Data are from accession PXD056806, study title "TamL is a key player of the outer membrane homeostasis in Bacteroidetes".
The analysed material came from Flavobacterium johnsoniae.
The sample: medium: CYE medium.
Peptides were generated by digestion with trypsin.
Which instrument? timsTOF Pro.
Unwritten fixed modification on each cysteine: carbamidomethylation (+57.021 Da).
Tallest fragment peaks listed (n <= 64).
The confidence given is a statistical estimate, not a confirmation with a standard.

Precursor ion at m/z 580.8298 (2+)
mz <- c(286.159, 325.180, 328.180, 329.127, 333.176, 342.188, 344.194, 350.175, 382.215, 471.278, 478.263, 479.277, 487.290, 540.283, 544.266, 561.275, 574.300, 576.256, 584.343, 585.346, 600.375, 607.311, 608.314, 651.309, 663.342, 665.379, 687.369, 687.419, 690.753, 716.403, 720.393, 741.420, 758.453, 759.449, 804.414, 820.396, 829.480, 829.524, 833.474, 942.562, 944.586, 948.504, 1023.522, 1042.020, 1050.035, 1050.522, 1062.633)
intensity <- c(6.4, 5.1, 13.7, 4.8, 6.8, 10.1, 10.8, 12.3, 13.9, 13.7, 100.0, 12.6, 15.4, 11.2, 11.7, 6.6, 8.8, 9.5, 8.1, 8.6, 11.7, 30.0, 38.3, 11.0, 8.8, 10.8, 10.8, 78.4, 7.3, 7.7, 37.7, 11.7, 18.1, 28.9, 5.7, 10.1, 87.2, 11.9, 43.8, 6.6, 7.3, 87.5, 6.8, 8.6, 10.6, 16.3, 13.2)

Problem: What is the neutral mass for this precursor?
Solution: (m/z − 1.00728) × 2 = 1159.645 Da.

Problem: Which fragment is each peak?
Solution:
487.290	y4
561.275	b6
600.375	y5
687.419	y6
741.420	y7-NH3
758.453	y7
829.480	y8
942.562	y9

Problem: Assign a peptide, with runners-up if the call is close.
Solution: SMIAASILQAR (95%)

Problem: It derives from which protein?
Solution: Glyoxylase, beta-lactamase superfamily II (SAMN05444388_102452, A0A1M5JAZ9), residues 428 to 438 (shared; other genes: 1).

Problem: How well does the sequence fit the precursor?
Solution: Calculated m/z 580.8264 implies an error of +5.8 ppm.

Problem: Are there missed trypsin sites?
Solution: The peptide contains none.

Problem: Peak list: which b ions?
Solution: b6.